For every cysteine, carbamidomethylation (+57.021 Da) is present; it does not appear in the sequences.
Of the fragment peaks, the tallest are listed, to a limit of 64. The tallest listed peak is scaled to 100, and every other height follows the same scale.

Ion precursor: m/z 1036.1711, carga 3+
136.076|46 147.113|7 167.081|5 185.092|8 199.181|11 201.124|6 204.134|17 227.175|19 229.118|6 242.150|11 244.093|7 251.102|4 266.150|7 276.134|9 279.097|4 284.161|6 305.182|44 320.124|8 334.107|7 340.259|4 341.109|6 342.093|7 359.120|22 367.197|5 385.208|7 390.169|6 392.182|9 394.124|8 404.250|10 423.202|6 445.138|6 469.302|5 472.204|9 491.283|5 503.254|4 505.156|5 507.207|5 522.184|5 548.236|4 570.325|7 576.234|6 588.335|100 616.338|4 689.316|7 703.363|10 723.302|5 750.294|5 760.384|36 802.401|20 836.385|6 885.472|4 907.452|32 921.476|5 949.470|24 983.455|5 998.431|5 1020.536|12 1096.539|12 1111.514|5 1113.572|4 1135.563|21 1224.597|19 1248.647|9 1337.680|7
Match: ILLEM[+15.9949]GEFFQIQDDYLDLFGDPSVTGK (prob. 99%)
Mods: oxidation on M5; Explained intensity: 89%; Backbone bonds with an ion: 21 of 26; Protein: Farnesyl pyrophosphate synthase (FDPS, P14324); Species: Homo sapiens; Order taken from the database: G6-E7, Q12-Y15
Ion assignments:
136.076|46[Y immonium] 147.113|7[y1] 167.081|5[int(PS-H2O)] 185.092|8[int(PS)] 199.181|11[a2] 201.124|6[int(VT)] 204.134|17[y2] 227.175|19[b2] 229.118|6[int(LD)] 242.150|11[int(QI)] 244.093|7[int(QD)] 251.102|4[int(DY-CO)] 266.150|7[int(PSV-H2O)] 276.134|9[int(FQ)] 279.097|4[int(DY)] 284.161|6[int(PSV)] 305.182|44[y3] 320.124|8[int(FGD)] 334.107|7[int(EM[+15.9949]G)] 340.259|4[b3] 341.109|6[?] 342.093|7[?] 359.120|22[int(QDD)] 367.197|5[?] 385.208|7[int(PSVT)] 390.169|6[int(LEM[+15.9949])] 392.182|9[int(DYL)] 394.124|8[int(DDY)] 404.250|10[y4] 423.202|6[int(FFQ)] 445.138|6[?] 469.302|5[b4] 472.204|9[int(IQDD)] 491.283|5[y5] 503.254|4[int(LLEM[+15.9949])] 505.156|5[?] 507.207|5[int(DDYL)] 522.184|5[int(QDDY)] 548.236|4[?] 570.325|7[y6-H2O] 576.234|6[?] 588.335|100[y6] 616.338|4[b5] 689.316|7[?] 703.363|10[y7] 723.302|5[?] 750.294|5[?] 760.384|36[y8] 802.401|20[b7] 836.385|6[?] 885.472|4[b8-CH4SO] 907.452|32[y9] 921.476|5[a8] 949.470|24[b8] 983.455|5[?] 998.431|5[?] 1020.536|12[y10] 1096.539|12[b9] 1111.514|5[?] 1113.572|4[?] 1135.563|21[y11] 1224.597|19[b10] 1248.647|9[y12] 1337.680|7[b11]

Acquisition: Sampled organism(s): Homo sapiens. Sample conditions: clinical group: histologically normal; time: fetal; material: ovary; extract: SDS-PAGE gel protein fractionation; method: gel fractionation, LTQ Orbitrap Velos; fraction: 17. Enzymatic digestion was performed using trypsin. The method of fragmentation was HCD.